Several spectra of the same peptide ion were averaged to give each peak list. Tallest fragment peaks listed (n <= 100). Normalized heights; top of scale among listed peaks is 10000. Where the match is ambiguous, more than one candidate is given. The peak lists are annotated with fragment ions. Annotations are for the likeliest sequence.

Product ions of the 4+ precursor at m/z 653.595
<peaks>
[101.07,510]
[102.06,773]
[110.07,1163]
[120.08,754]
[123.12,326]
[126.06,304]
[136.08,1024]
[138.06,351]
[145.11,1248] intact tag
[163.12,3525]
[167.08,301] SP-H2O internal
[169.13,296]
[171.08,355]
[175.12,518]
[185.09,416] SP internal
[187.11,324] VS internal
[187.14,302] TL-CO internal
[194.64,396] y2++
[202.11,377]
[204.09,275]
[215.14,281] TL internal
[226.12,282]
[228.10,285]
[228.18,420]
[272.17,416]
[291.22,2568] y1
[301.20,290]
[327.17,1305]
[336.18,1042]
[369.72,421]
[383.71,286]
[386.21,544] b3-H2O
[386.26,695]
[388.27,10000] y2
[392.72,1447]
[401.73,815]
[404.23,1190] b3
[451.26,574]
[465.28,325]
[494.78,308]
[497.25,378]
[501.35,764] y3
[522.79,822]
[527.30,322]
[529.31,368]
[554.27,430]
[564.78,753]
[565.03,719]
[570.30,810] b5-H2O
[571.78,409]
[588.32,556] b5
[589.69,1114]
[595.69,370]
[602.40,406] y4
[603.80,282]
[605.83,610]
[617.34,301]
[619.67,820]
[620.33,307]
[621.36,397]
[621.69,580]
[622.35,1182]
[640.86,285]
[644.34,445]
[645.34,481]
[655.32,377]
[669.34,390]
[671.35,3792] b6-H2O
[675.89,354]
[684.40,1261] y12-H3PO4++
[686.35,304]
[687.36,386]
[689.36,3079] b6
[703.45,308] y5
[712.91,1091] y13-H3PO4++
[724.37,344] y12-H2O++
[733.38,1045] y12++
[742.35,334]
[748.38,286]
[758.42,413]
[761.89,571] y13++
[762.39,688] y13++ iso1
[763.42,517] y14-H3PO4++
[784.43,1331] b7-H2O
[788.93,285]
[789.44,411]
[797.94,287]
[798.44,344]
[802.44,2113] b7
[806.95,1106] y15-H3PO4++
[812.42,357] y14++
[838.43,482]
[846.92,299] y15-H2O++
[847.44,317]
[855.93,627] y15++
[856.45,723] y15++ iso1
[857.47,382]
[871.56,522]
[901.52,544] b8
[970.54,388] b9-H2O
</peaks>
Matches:
1. [iTRAQ4plex]-ATSPSTLVSTGPSSRS[Phospho]PATTLPK[iTRAQ4plex] [65%]
2. [iTRAQ4plex]-ATSPSTLVSTGPSS[Phospho]RSPATTLPK[iTRAQ4plex] [15%]
3. [iTRAQ4plex]-ATSPSTLVSTGPS[Phospho]SRSPATTLPK[iTRAQ4plex] [15%]
Too few site-determining ions to place the modification firmly.
Protein: Microtubule-associated protein 4 (Map4, P27546)
Residues: 783-805
Species: Mus musculus

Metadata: The biological source of the sample is Mus musculus. Precursor fragmentation: HCD.